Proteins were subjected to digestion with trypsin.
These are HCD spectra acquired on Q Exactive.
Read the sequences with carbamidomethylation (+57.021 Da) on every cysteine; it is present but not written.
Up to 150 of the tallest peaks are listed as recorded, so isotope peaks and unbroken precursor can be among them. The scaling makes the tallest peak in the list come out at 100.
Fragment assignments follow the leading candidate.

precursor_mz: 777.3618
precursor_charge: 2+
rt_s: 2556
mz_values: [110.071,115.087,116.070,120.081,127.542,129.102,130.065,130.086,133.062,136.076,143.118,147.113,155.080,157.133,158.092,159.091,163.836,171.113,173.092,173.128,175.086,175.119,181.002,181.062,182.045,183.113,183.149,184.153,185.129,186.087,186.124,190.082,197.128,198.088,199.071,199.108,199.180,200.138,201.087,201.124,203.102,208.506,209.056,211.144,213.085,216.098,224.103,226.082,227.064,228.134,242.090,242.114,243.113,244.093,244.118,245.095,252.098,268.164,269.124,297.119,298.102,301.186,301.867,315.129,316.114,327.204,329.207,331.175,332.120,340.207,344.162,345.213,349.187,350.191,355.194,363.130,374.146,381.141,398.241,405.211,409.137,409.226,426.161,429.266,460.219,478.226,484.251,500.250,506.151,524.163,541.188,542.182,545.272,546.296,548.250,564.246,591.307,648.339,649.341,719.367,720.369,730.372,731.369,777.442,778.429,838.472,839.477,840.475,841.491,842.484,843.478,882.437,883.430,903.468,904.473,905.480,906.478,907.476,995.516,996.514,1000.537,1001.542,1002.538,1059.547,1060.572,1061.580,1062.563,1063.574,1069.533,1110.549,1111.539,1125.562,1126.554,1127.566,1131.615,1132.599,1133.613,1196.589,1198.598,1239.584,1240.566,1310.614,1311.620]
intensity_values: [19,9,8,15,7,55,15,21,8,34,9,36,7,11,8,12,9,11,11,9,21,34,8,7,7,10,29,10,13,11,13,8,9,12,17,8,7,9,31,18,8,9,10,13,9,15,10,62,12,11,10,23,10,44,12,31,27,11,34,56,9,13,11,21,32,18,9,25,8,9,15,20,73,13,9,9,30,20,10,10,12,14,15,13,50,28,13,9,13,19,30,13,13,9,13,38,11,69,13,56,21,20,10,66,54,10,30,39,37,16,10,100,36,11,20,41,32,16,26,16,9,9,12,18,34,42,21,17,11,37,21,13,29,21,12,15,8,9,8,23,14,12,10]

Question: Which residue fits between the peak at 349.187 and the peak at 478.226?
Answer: It works out to 129.039, which fits glutamate (E) (residue mass 129.043).

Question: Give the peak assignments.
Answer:
y1+	147.113
y2+	349.187
y3+	478.226
y4+	591.307
y5+	648.339
y6+	719.367
y7+	882.437
y8+	995.516
y9+	1110.549
y10+	1239.584
y11+	1310.614
b2+	244.093
b3+	315.129
y1-H2O+	129.102
y1-NH3+	130.086
y2-H2O+	331.175
y3-H2O+	460.219
b2-H2O+	226.082
b2-NH3+	227.064
b3-H2O+	297.119
b3-NH3+	298.102
b4-H2O+	426.161
b5-H2O+	541.188
b5-NH3+	542.182
a2+	216.098
AED internal	316.114
IYAG internal	405.211
imm(Y)	136.076
imm(W)	159.091
y2+ isotope	350.191
y5+ isotope	649.341
y6+ isotope	720.369
y8+ isotope	996.514
y11+ isotope	1311.620

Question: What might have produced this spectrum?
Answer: ENAEDIYAGIEW[Oxidation]K, fairly confident, 90%